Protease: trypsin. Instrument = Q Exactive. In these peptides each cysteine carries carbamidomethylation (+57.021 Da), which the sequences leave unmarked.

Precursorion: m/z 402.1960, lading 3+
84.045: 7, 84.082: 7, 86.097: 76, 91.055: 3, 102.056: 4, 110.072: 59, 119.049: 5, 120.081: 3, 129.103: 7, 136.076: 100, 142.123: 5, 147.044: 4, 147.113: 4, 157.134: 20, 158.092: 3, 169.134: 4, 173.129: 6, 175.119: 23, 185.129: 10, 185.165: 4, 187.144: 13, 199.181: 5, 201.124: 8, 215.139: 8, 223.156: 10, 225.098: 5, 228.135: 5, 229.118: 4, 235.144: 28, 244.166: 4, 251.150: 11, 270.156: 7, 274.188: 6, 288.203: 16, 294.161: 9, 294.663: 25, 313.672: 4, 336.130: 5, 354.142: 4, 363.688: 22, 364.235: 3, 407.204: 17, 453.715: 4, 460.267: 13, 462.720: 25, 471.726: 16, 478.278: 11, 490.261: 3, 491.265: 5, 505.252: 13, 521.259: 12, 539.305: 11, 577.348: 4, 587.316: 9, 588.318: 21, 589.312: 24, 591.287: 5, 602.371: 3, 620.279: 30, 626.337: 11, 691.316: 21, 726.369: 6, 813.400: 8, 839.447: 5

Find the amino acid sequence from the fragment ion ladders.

Neutral precursor mass: 1203.566 Da, from m/z 402.1960 at charge 3+.

y series, read from the C-terminus, starting from water plus a proton (19.018):
y1 175.119: +156.101 = R
y2 274.188: +99.069 = V
y3 460.267: +186.079 = W
y4 589.312: +129.045 = E
y5 726.369: +137.057 = H
y6 813.400: +87.031 = S
Delta mass, final y ion to intact peptide (MH+): 391.17 = unidentified residues

Partial sequence: <gap 391.17>SHEWVR.

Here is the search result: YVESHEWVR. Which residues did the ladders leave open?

391.17 = YVE (calculated 391.174)
The peptide's calculated mass is 1203.567 Da.

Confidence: secure, 99%
Explained peaks: 175.119 [y1]; 274.188 [y2]; 460.267 [y3]; 589.312 [y4]; 726.369 [y5]; 363.688 [y5 2+]; 813.400 [y6]; 407.204 [y6 2+]; 471.726 [y7 2+]; 521.259 [y8 2+]; 158.092 [y1-NH3]; 462.720 [y7-H2O 2+]; 235.144 [a2]; 201.124 [int(VE-CO)]; 225.098 [int(SH)]; 229.118 [int(VE)]; 336.130 [int(ESH-H2O)]; 354.142 [int(ESH)]; 84.045 [immonium E-H2O]; 102.056 [immonium E]; 110.072 [immonium H]; 136.076 [immonium Y]